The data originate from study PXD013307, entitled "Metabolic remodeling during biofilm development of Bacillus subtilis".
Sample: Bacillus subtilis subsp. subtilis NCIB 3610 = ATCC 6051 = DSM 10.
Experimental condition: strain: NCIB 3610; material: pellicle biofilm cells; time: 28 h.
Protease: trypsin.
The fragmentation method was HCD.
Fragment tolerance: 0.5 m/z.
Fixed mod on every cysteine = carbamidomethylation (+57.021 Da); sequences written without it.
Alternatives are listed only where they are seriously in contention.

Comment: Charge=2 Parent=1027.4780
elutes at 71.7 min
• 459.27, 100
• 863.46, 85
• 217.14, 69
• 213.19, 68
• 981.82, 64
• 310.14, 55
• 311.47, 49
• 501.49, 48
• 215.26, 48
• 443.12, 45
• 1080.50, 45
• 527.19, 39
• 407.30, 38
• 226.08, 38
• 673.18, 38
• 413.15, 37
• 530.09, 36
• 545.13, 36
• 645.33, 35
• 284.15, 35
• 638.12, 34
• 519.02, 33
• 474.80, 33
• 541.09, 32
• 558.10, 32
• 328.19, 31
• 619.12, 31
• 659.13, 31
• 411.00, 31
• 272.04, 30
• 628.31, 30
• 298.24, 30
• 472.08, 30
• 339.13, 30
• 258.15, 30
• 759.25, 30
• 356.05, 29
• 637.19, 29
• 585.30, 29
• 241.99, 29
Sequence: ESIPDMDADVLFYFTYK, probable, 90%
PTMs: none
Chemical formula: C96H136N18O30S
Monoisotopic mass: 2052.9390 Da
Intensity explained: 17%
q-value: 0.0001
Neutral mass: 2052.941 Da
Residues the ladder does not order: E1-S2, I3-M6, D7-D9, V10-Y13, Y16-K17
Peaks accounted for:
• 459.27, 100 [?]
• 863.46, 85 [?]
• 217.14, 69 [b2]
• 213.19, 68 [?]
• 981.82, 64 [?]
• 310.14, 55 [y2]
• 311.47, 49 [?]
• 501.49, 48 [?]
• 215.26, 48 [?]
• 443.12, 45 [?]
• 1080.50, 45 [y8]
• 527.19, 39 [?]
• 407.30, 38 [?]
• 226.08, 38 [?]
• 673.18, 38 [b6]
• 413.15, 37 [?]
• 530.09, 36 [?]
• 545.13, 36 [?]
• 645.33, 35 [?]
• 284.15, 35 [?]
• 638.12, 34 [?]
• 519.02, 33 [?]
• 474.80, 33 [?]
• 541.09, 32 [?]
• 558.10, 32 [y4]
• 328.19, 31 [?]
• 619.12, 31 [?]
• 659.13, 31 [?]
• 411.00, 31 [y3]
• 272.04, 30 [?]
• 628.31, 30 [?]
• 298.24, 30 [?]
• 472.08, 30 [?]
• 339.13, 30 [?]
• 258.15, 30 [?]
• 759.25, 30 [?]
• 356.05, 29 [?]
• 637.19, 29 [?]
• 585.30, 29 [?]
• 241.99, 29 [?]